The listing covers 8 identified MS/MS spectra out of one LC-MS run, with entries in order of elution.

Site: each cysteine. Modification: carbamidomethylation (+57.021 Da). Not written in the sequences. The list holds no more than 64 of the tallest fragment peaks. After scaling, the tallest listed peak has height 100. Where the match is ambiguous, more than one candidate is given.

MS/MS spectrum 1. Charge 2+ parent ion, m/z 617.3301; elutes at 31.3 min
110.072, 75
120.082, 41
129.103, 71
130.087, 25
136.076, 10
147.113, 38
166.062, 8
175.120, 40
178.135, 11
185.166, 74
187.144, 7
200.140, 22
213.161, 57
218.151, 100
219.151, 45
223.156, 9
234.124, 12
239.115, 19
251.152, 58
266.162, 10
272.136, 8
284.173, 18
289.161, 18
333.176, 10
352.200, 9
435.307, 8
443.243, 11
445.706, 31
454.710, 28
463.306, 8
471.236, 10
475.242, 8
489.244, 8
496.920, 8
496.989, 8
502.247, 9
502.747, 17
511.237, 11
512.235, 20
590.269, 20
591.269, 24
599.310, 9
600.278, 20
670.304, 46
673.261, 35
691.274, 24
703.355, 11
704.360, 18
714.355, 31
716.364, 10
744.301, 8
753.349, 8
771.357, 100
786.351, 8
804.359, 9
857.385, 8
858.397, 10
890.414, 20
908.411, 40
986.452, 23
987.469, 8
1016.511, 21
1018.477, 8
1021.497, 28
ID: LVLHTSSYDAK (0.99)
Matched peaks:
110.072, 75 (H immonium)
120.082, 41 (unassigned)
129.103, 71 (y1-H2O)
130.087, 25 (y1-NH3)
136.076, 10 (Y immonium)
147.113, 38 (y1)
166.062, 8 (unassigned)
175.120, 40 (unassigned)
178.135, 11 (unassigned)
185.166, 74 (a2)
187.144, 7 (unassigned)
200.140, 22 (y2-H2O)
213.161, 57 (b2)
218.151, 100 (y2)
219.151, 45 (unassigned)
223.156, 9 (int(LH-CO))
234.124, 12 (unassigned)
239.115, 19 (int(HT))
251.152, 58 (int(LH))
266.162, 10 (unassigned)
272.136, 8 (unassigned)
284.173, 18 (unassigned)
289.161, 18 (unassigned)
333.176, 10 (y3)
352.200, 9 (int(LHT))
435.307, 8 (a4)
443.243, 11 (unassigned)
445.706, 31 (y8-H2O^2+)
454.710, 28 (y8^2+)
463.306, 8 (b4)
471.236, 10 (unassigned)
475.242, 8 (unassigned)
489.244, 8 (unassigned)
496.920, 8 (unassigned)
496.989, 8 (unassigned)
502.247, 9 (y9-H2O^2+)
502.747, 17 (y9-NH3^2+)
511.237, 11 (unassigned)
512.235, 20 (unassigned)
590.269, 20 (unassigned)
591.269, 24 (unassigned)
599.310, 9 (unassigned)
600.278, 20 (unassigned)
670.304, 46 (y6)
673.261, 35 (unassigned)
691.274, 24 (unassigned)
703.355, 11 (unassigned)
704.360, 18 (unassigned)
714.355, 31 (unassigned)
716.364, 10 (unassigned)
744.301, 8 (unassigned)
753.349, 8 (y7-H2O)
771.357, 100 (y7)
786.351, 8 (unassigned)
804.359, 9 (unassigned)
857.385, 8 (unassigned)
858.397, 10 (unassigned)
890.414, 20 (y8-H2O)
908.411, 40 (y8)
986.452, 23 (unassigned)
987.469, 8 (unassigned)
1016.511, 21 (b9)
1018.477, 8 (unassigned)
1021.497, 28 (y9)

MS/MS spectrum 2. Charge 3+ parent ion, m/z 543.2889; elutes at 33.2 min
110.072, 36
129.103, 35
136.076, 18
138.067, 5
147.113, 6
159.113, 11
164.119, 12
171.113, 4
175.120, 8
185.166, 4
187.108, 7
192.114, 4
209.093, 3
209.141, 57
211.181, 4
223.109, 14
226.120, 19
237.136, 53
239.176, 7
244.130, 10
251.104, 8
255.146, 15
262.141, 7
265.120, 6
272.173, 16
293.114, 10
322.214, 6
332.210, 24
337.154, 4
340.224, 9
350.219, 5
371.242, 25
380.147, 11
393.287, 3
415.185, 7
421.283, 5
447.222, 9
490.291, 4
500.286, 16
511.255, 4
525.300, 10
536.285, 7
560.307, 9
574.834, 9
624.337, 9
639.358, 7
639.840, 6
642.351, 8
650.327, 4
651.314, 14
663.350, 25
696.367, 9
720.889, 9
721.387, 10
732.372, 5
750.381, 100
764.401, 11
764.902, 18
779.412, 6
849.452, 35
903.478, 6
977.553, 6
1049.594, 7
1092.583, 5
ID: HVLGQ[Deamidated]DKVSYEVPR (0.99)
Matched peaks:
110.072, 36 (H immonium)
129.103, 35 (unassigned)
136.076, 18 (Y immonium)
138.067, 5 (unassigned)
147.113, 6 (unassigned)
159.113, 11 (int(VS-CO))
164.119, 12 (unassigned)
171.113, 4 (int(LG))
175.120, 8 (y1)
185.166, 4 (unassigned)
187.108, 7 (int(VS))
192.114, 4 (unassigned)
209.093, 3 (unassigned)
209.141, 57 (a2)
211.181, 4 (unassigned)
223.109, 14 (int(SY-CO))
226.120, 19 (unassigned)
237.136, 53 (b2)
239.176, 7 (unassigned)
244.130, 10 (int(DK))
251.104, 8 (int(SY))
255.146, 15 (y2-NH3)
262.141, 7 (unassigned)
265.120, 6 (int(YE-CO))
272.173, 16 (y2)
293.114, 10 (int(YE))
322.214, 6 (unassigned)
332.210, 24 (b3-H2O)
337.154, 4 (unassigned)
340.224, 9 (unassigned)
350.219, 5 (b3)
371.242, 25 (y3)
380.147, 11 (int(SYE))
393.287, 3 (unassigned)
415.185, 7 (int(LGQ[Deamidated]D))
421.283, 5 (unassigned)
447.222, 9 (unassigned)
490.291, 4 (unassigned)
500.286, 16 (y4)
511.255, 4 (unassigned)
525.300, 10 (unassigned)
536.285, 7 (b5)
560.307, 9 (unassigned)
574.834, 9 (unassigned)
624.337, 9 (unassigned)
639.358, 7 (unassigned)
639.840, 6 (unassigned)
642.351, 8 (unassigned)
650.327, 4 (unassigned)
651.314, 14 (b6)
663.350, 25 (y5)
696.367, 9 (y12^2+)
720.889, 9 (unassigned)
721.387, 10 (unassigned)
732.372, 5 (y6-H2O)
750.381, 100 (y6)
764.401, 11 (unassigned)
764.902, 18 (unassigned)
779.412, 6 (b7)
849.452, 35 (y7)
903.478, 6 (unassigned)
977.553, 6 (y8)
1049.594, 7 (unassigned)
1092.583, 5 (y9)

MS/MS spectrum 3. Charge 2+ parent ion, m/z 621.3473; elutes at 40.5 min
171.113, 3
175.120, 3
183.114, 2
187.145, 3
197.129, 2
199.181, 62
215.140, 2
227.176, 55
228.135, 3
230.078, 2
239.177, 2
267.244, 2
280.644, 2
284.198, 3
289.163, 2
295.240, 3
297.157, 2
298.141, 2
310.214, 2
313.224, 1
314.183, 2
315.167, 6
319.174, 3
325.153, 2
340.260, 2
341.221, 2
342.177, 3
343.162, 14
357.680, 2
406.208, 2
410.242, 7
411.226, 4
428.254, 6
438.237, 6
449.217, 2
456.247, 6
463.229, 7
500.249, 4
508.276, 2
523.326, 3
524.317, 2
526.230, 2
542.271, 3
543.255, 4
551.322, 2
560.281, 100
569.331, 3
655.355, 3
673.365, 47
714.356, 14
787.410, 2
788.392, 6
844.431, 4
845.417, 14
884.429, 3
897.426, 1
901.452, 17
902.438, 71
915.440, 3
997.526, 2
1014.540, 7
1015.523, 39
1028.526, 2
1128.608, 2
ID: ILIGGN[Deamidated]LPGSSGR (0.99)
Matched peaks:
171.113, 3 (int(IG))
175.120, 3 (y1)
183.114, 2 (unassigned)
187.145, 3 (unassigned)
197.129, 2 (unassigned)
199.181, 62 (a2)
215.140, 2 (unassigned)
227.176, 55 (b2)
228.135, 3 (int(IGG))
230.078, 2 (int(GGN[Deamidated]))
239.177, 2 (unassigned)
267.244, 2 (unassigned)
280.644, 2 (y6^2+)
284.198, 3 (int(LIG))
289.163, 2 (unassigned)
295.240, 3 (unassigned)
297.157, 2 (unassigned)
298.141, 2 (unassigned)
310.214, 2 (unassigned)
313.224, 1 (unassigned)
314.183, 2 (unassigned)
315.167, 6 (unassigned)
319.174, 3 (y3)
325.153, 2 (unassigned)
340.260, 2 (b3)
341.221, 2 (int(LIGG))
342.177, 3 (unassigned)
343.162, 14 (int(IGGN[Deamidated]))
357.680, 2 (unassigned)
406.208, 2 (y4)
410.242, 7 (unassigned)
411.226, 4 (unassigned)
428.254, 6 (unassigned)
438.237, 6 (unassigned)
449.217, 2 (unassigned)
456.247, 6 (unassigned)
463.229, 7 (y5)
500.249, 4 (unassigned)
508.276, 2 (unassigned)
523.326, 3 (unassigned)
524.317, 2 (unassigned)
526.230, 2 (unassigned)
542.271, 3 (y6-H2O)
543.255, 4 (y6-NH3)
551.322, 2 (b6-H2O)
560.281, 100 (y6)
569.331, 3 (b6)
655.355, 3 (y7-H2O)
673.365, 47 (y7)
714.356, 14 (unassigned)
787.410, 2 (unassigned)
788.392, 6 (y8)
844.431, 4 (unassigned)
845.417, 14 (y9)
884.429, 3 (y10-H2O)
897.426, 1 (unassigned)
901.452, 17 (unassigned)
902.438, 71 (y10)
915.440, 3 (unassigned)
997.526, 2 (unassigned)
1014.540, 7 (unassigned)
1015.523, 39 (y11)
1028.526, 2 (unassigned)
1128.608, 2 (y12)

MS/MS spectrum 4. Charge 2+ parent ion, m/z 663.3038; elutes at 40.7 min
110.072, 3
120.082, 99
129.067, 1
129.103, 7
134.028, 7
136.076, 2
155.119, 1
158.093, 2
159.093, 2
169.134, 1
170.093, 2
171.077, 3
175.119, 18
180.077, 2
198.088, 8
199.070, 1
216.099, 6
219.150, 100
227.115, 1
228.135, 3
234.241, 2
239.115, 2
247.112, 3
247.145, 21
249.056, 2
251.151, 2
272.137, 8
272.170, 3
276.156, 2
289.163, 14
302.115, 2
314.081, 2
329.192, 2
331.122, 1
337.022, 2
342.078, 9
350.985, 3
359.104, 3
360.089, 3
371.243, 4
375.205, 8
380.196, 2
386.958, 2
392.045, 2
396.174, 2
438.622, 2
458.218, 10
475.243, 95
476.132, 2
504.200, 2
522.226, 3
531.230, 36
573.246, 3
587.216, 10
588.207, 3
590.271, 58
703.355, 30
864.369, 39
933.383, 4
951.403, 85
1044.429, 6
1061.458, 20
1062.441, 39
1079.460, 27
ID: FVQ[Deamidated]SCIDWNR (0.95)
Matched peaks:
110.072, 3 (unassigned)
120.082, 99 (F immonium)
129.067, 1 (unassigned)
129.103, 7 (unassigned)
134.028, 7 (unassigned)
136.076, 2 (unassigned)
155.119, 1 (unassigned)
158.093, 2 (y1-NH3)
159.093, 2 (W immonium)
169.134, 1 (unassigned)
170.093, 2 (unassigned)
171.077, 3 (unassigned)
175.119, 18 (y1)
180.077, 2 (unassigned)
198.088, 8 (unassigned)
199.070, 1 (unassigned)
216.099, 6 (unassigned)
219.150, 100 (a2)
227.115, 1 (unassigned)
228.135, 3 (unassigned)
234.241, 2 (unassigned)
239.115, 2 (unassigned)
247.112, 3 (unassigned)
247.145, 21 (b2)
249.056, 2 (unassigned)
251.151, 2 (unassigned)
272.137, 8 (y2-NH3)
272.170, 3 (unassigned)
276.156, 2 (unassigned)
289.163, 14 (y2)
302.115, 2 (int(DW))
314.081, 2 (unassigned)
329.192, 2 (unassigned)
331.122, 1 (unassigned)
337.022, 2 (unassigned)
342.078, 9 (unassigned)
350.985, 3 (unassigned)
359.104, 3 (unassigned)
360.089, 3 (unassigned)
371.243, 4 (unassigned)
375.205, 8 (unassigned)
380.196, 2 (unassigned)
386.958, 2 (unassigned)
392.045, 2 (unassigned)
396.174, 2 (unassigned)
438.622, 2 (unassigned)
458.218, 10 (y3-NH3)
475.243, 95 (y3)
476.132, 2 (unassigned)
504.200, 2 (unassigned)
522.226, 3 (unassigned)
531.230, 36 (y8-H2O^2+)
573.246, 3 (y4-NH3)
587.216, 10 (unassigned)
588.207, 3 (unassigned)
590.271, 58 (y4)
703.355, 30 (y5)
864.369, 39 (unassigned)
933.383, 4 (unassigned)
951.403, 85 (unassigned)
1044.429, 6 (unassigned)
1061.458, 20 (y8-H2O)
1062.441, 39 (y8-NH3)
1079.460, 27 (y8)

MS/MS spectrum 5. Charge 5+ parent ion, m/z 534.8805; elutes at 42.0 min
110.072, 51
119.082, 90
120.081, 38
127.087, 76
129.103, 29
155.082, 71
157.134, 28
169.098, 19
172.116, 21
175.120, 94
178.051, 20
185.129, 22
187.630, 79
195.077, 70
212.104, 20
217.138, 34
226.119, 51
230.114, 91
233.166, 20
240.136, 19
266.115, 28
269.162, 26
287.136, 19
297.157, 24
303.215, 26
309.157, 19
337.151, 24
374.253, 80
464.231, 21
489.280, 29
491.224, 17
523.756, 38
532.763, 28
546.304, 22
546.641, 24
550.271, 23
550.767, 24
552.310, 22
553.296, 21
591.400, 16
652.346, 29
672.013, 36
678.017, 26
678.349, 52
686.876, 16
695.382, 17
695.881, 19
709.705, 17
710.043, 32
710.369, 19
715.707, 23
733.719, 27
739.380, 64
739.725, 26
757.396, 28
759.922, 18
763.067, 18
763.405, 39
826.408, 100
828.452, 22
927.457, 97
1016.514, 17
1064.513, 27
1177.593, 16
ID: TQGPAALFDDHKLVLHTSSYDAKR (0.99)
Matched peaks:
110.072, 51 (H immonium)
119.082, 90 (unassigned)
120.081, 38 (F immonium)
127.087, 76 (int(GP-CO))
129.103, 29 (unassigned)
155.082, 71 (int(GP))
157.134, 28 (int(AL-CO))
169.098, 19 (int(PA))
172.116, 21 (unassigned)
175.120, 94 (y1)
178.051, 20 (unassigned)
185.129, 22 (int(AL))
187.630, 79 (y3^2+)
195.077, 70 (unassigned)
212.104, 20 (b2-H2O)
217.138, 34 (unassigned)
226.119, 51 (int(GPA))
230.114, 91 (b2)
233.166, 20 (unassigned)
240.136, 19 (int(PAA))
266.115, 28 (unassigned)
269.162, 26 (unassigned)
287.136, 19 (b3)
297.157, 24 (int(GPAA))
303.215, 26 (y2)
309.157, 19 (unassigned)
337.151, 24 (unassigned)
374.253, 80 (y3)
464.231, 21 (y8^2+)
489.280, 29 (y4)
491.224, 17 (unassigned)
523.756, 38 (y9-H2O^2+)
532.763, 28 (y9^2+)
546.304, 22 (unassigned)
546.641, 24 (unassigned)
550.271, 23 (unassigned)
550.767, 24 (unassigned)
552.310, 22 (y14^3+)
553.296, 21 (unassigned)
591.400, 16 (unassigned)
652.346, 29 (y5)
672.013, 36 (unassigned)
678.017, 26 (y17^3+)
678.349, 52 (y17^3+ isotope)
686.876, 16 (unassigned)
695.382, 17 (y12^2+)
695.881, 19 (y12^2+ isotope)
709.705, 17 (unassigned)
710.043, 32 (unassigned)
710.369, 19 (unassigned)
715.707, 23 (y18^3+)
733.719, 27 (unassigned)
739.380, 64 (y6)
739.725, 26 (unassigned)
757.396, 28 (unassigned)
759.922, 18 (unassigned)
763.067, 18 (y20^3+)
763.405, 39 (y20^3+ isotope)
826.408, 100 (y7)
828.452, 22 (unassigned)
927.457, 97 (y8)
1016.514, 17 (y17^2+)
1064.513, 27 (y9)
1177.593, 16 (y10)

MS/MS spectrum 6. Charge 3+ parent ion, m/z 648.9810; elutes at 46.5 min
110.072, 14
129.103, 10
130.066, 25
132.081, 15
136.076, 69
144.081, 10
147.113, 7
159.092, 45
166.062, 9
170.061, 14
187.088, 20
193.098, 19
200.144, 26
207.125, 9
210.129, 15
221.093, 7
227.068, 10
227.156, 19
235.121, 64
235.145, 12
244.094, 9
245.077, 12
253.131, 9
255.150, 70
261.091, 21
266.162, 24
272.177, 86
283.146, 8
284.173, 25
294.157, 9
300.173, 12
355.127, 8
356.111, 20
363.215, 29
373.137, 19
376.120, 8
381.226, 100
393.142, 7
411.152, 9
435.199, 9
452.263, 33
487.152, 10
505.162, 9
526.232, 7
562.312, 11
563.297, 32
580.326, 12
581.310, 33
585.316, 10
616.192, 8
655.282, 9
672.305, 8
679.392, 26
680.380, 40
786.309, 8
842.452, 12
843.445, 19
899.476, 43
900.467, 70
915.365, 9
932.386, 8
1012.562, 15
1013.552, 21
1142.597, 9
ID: WIQDEMELGYVQ[Deamidated]APHK (0.98)
Matched peaks:
110.072, 14 (H immonium)
129.103, 10 (y1-H2O)
130.066, 25 (unassigned)
132.081, 15 (unassigned)
136.076, 69 (Y immonium)
144.081, 10 (unassigned)
147.113, 7 (y1)
159.092, 45 (W immonium)
166.062, 9 (unassigned)
170.061, 14 (unassigned)
187.088, 20 (unassigned)
193.098, 19 (int(GY-CO))
200.144, 26 (unassigned)
207.125, 9 (int(PH-CO))
210.129, 15 (unassigned)
221.093, 7 (int(GY))
227.068, 10 (int(DE-H2O))
227.156, 19 (unassigned)
235.121, 64 (int(PH))
235.145, 12 (unassigned)
244.094, 9 (int(QD))
245.077, 12 (int(DE))
253.131, 9 (unassigned)
255.150, 70 (unassigned)
261.091, 21 (int(EM))
266.162, 24 (y2-H2O)
272.177, 86 (a2)
283.146, 8 (unassigned)
284.173, 25 (y2)
294.157, 9 (unassigned)
300.173, 12 (b2)
355.127, 8 (int(QDE-H2O))
356.111, 20 (unassigned)
363.215, 29 (y3-H2O)
373.137, 19 (int(QDE))
376.120, 8 (int(DEM))
381.226, 100 (y3)
393.142, 7 (unassigned)
411.152, 9 (unassigned)
435.199, 9 (unassigned)
452.263, 33 (y4)
487.152, 10 (unassigned)
505.162, 9 (int(DEME))
526.232, 7 (b4-NH3)
562.312, 11 (unassigned)
563.297, 32 (unassigned)
580.326, 12 (unassigned)
581.310, 33 (y5)
585.316, 10 (unassigned)
616.192, 8 (unassigned)
655.282, 9 (b5-NH3)
672.305, 8 (b5)
679.392, 26 (unassigned)
680.380, 40 (y6)
786.309, 8 (unassigned)
842.452, 12 (unassigned)
843.445, 19 (y7)
899.476, 43 (unassigned)
900.467, 70 (y8)
915.365, 9 (b7-NH3)
932.386, 8 (b7)
1012.562, 15 (unassigned)
1013.552, 21 (y9)
1142.597, 9 (y10)

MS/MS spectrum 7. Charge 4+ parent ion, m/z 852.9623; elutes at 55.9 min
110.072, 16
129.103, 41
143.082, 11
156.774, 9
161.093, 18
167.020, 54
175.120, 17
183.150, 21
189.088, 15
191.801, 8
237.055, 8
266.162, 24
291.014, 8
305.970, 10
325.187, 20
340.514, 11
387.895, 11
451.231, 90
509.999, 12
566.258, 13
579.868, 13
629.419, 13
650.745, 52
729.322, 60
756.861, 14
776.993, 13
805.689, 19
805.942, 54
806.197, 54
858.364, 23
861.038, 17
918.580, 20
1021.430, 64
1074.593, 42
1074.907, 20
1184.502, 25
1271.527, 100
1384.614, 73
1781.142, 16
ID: TSPLNFKKRLFLLTVHKLSYYEYDFER isolated at M+1 (0.90)
Matched peaks:
110.072, 16 (H immonium)
129.103, 41 (unassigned)
143.082, 11 (unassigned)
156.774, 9 (unassigned)
161.093, 18 (a2)
167.020, 54 (unassigned)
175.120, 17 (y1)
183.150, 21 (unassigned)
189.088, 15 (b2)
191.801, 8 (unassigned)
237.055, 8 (unassigned)
266.162, 24 (int(HK))
291.014, 8 (unassigned)
305.970, 10 (unassigned)
325.187, 20 (int(PLN))
340.514, 11 (unassigned)
387.895, 11 (unassigned)
451.231, 90 (y3)
509.999, 12 (unassigned)
566.258, 13 (y4)
579.868, 13 (unassigned)
629.419, 13 (unassigned)
650.745, 52 (unassigned)
729.322, 60 (y5)
756.861, 14 (y11^2+)
776.993, 13 (unassigned)
805.689, 19 (y25^4+)
805.942, 54 (y25^4+ isotope)
806.197, 54 (y25^4+ 2nd isotope)
858.364, 23 (y6)
861.038, 17 (unassigned)
918.580, 20 (unassigned)
1021.430, 64 (y7)
1074.593, 42 (unassigned)
1074.907, 20 (unassigned)
1184.502, 25 (y8)
1271.527, 100 (y9)
1384.614, 73 (y10)
1781.142, 16 (unassigned)

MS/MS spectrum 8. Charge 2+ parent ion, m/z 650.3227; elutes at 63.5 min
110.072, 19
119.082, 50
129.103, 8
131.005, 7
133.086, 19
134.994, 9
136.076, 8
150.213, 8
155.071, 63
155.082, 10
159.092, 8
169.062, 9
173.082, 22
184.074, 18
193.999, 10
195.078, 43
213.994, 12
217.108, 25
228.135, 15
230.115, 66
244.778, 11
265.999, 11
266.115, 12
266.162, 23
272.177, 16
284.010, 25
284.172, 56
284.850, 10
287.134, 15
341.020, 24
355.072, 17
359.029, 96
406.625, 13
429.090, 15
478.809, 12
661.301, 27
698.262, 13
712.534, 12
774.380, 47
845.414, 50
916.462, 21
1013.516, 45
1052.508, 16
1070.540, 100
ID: TQGPAALFDDHK (0.99)
Matched peaks:
110.072, 19 (H immonium)
119.082, 50 (unassigned)
129.103, 8 (y1-H2O)
131.005, 7 (unassigned)
133.086, 19 (unassigned)
134.994, 9 (unassigned)
136.076, 8 (unassigned)
150.213, 8 (unassigned)
155.071, 63 (unassigned)
155.082, 10 (int(GP))
159.092, 8 (unassigned)
169.062, 9 (unassigned)
173.082, 22 (unassigned)
184.074, 18 (unassigned)
193.999, 10 (unassigned)
195.078, 43 (unassigned)
213.994, 12 (unassigned)
217.108, 25 (unassigned)
228.135, 15 (unassigned)
230.115, 66 (b2)
244.778, 11 (unassigned)
265.999, 11 (unassigned)
266.115, 12 (unassigned)
266.162, 23 (y2-H2O)
272.177, 16 (unassigned)
284.010, 25 (unassigned)
284.172, 56 (y2)
284.850, 10 (unassigned)
287.134, 15 (b3)
341.020, 24 (unassigned)
355.072, 17 (unassigned)
359.029, 96 (unassigned)
406.625, 13 (unassigned)
429.090, 15 (unassigned)
478.809, 12 (unassigned)
661.301, 27 (y5)
698.262, 13 (unassigned)
712.534, 12 (unassigned)
774.380, 47 (y6)
845.414, 50 (y7)
916.462, 21 (y8)
1013.516, 45 (y9)
1052.508, 16 (y10-H2O)
1070.540, 100 (y10)

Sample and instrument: Sample origin: Homo sapiens. The sample was digested using trypsin. Fragmentation technique: HCD.